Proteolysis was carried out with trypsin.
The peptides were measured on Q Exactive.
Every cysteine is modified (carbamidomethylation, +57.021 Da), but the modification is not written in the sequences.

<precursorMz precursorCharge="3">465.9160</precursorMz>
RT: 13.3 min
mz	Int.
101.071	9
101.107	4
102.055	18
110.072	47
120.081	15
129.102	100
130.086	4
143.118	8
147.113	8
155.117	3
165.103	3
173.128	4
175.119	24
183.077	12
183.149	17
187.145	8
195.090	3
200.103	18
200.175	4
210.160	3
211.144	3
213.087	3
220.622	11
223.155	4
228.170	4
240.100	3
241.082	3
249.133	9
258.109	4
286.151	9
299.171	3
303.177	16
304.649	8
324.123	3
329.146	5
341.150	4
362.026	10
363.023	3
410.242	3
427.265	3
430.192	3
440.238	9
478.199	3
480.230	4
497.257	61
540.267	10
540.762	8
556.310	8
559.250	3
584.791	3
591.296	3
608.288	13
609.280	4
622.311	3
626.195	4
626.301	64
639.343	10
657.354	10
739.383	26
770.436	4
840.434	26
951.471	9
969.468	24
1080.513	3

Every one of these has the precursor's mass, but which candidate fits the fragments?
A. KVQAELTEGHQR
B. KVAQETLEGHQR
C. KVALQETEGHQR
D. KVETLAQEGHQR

B
Matched b and y ions stand at 14 for A, 16 for B, 10 for C and 10 for D.

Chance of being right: 0.99
Peak assignments: {"y1": 175.119, "y2": 303.177, "y3": 440.238, "y3++": 220.622, "y4": 497.257, "y4++": 249.133, "y5": 626.301, "y6": 739.383, "y7": 840.434, "y8": 969.468, "y10++": 584.791, "b2": 228.170, "b4": 427.265, "b5": 556.310, "b6": 657.354, "b7": 770.436, "y2-NH3": 286.151, "y4-NH3": 480.230, "y5-H2O": 608.288, "y5-NH3": 609.280, "y5-H2O++": 304.649, "y8-H2O": 951.471, "y9-NH3": 1080.513, "y9-H2O++": 540.267, "y9-NH3++": 540.762, "b2-H2O": 210.160, "b2-NH3": 211.144, "b4-NH3": 410.242, "b6-H2O": 639.343, "a1": 101.107, "a2": 200.175, "int. AQ": 200.103, "int. QE-H2O": 240.100, "int. QE": 258.109, "int. VAQ": 299.171, "int. AQE": 329.146, "int. AQET": 430.192, "imm Q": 101.071, "imm E": 102.055, "imm H": 110.072}